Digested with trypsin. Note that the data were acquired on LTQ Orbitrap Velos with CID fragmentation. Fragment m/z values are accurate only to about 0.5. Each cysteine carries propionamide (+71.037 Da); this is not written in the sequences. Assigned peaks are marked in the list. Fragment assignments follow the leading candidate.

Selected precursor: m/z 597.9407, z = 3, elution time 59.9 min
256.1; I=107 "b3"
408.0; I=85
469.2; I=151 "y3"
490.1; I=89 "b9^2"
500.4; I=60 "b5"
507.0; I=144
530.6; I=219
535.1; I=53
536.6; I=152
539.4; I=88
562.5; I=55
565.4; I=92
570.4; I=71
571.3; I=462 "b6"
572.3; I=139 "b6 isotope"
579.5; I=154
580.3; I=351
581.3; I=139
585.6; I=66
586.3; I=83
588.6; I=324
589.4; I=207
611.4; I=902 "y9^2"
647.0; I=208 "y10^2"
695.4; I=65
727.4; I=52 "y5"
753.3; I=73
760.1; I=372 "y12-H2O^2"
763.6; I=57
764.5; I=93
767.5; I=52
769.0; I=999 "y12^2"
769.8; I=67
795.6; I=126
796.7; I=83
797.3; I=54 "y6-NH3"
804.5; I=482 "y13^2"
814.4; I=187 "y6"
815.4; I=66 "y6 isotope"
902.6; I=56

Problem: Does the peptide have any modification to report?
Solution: Yes. Reportable: oxidation on M9.

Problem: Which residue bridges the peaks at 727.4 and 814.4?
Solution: They sit 87.0 apart, and that matches serine (S) (residue mass 87.0).

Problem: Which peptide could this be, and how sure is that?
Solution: AIAPFAPYM[+15.9949]SEEMYR
Match probability: 0.99